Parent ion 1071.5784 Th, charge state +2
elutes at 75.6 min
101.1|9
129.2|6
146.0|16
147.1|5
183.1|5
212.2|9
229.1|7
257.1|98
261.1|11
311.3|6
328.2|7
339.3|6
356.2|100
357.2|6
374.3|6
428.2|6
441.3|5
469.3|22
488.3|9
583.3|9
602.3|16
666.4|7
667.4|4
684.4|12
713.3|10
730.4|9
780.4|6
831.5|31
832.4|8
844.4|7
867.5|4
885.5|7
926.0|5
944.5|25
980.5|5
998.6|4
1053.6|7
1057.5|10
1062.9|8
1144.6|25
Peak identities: 147.1 is y1 | 261.1 is y2 | 374.3 is y3 | 488.3 is y4 | 602.3 is y5 | 730.4 is y6 | 831.5 is y7 | 944.5 is y8 | 1144.6 is y10 | 257.1 is b2 | 356.2 is b3 | 469.3 is b4 | 583.3 is b5 | 684.4 is b6 | 885.5 is b8 | 998.6 is b9 | 713.3 is y6-17 | 339.3 is b3-17 | 666.4 is b6-18 | 867.5 is b8-18 | 980.5 is b9-18 | 101.1 is a1 | 229.1 is a2 | 328.2 is a3 | 441.3 is a4 | 1057.5 is y9 or a10 | 1062.9 is parent-18^2+ | 832.4 is y7 isotope
Peptide call: (+57.02)-AQVINTNSLSLLTQNNLNK (confidence 90%)
Modifications: carbamidomethylation on the N-terminus | Molecular formula: C90H156N28O32 | Theoretical neutral mass: 2141.1440 Da | Explained intensity: 85% | Bonds covered: 15 of 18 | Observed mass: 2141.142 Da | Order not fixed by the main ion series: A1-Q2, N7-S8, S10-L11

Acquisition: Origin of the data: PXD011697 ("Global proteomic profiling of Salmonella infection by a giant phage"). The sample originates from Salmonella phage SPN3US. Sample conditions: material: cells; medium: M9CA medium with glucose. The digestion used trypsin. Source instrument: Orbitrap Fusion Lumos. Fragment tolerance: 0.5 m/z.